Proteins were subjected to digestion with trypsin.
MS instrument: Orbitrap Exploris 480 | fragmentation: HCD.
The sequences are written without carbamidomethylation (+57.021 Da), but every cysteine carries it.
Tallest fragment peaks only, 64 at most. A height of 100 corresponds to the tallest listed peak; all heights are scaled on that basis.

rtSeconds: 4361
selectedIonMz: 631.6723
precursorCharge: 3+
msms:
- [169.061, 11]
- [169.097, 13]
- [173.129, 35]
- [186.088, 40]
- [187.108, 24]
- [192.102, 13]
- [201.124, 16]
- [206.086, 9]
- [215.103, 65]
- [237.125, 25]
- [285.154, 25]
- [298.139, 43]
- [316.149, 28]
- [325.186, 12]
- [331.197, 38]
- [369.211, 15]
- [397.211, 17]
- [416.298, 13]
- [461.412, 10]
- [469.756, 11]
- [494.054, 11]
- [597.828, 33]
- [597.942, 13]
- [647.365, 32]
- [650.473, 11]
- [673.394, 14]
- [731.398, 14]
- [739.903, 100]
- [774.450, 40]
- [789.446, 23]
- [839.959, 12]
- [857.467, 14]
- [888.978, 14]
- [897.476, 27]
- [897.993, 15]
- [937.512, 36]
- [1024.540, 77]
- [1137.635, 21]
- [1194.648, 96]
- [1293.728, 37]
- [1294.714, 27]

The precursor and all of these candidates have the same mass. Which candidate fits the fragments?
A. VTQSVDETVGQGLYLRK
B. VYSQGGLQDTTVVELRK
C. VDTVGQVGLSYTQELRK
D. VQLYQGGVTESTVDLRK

C: VDTVGQVGLSYTQELRK. Ion matches (b and y): 3 for A, 2 for B, 16 for C and 2 for D.

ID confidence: firm
Fragment matches: [(173.129, "internal TV-28"), (186.088, "internal GQ"), (187.108, "a2"), (201.124, "internal TV"), (215.103, "b2"), (285.154, "internal VGQ"), (298.139, "b3-18"), (316.149, "b3"), (397.211, "b4-18"), (416.298, "y3"), (597.828, "y10(2+)"), (647.365, "y11(2+)"), (673.394, "y5"), (731.398, "y13-17(2+)"), (739.903, "y13(2+)"), (774.450, "y6"), (789.446, "y14(2+)"), (839.959, "y15(2+)"), (897.476, "y16(2+)"), (937.512, "y7"), (1024.540, "y8"), (1137.635, "y9"), (1194.648, "y10"), (1293.728, "y11")]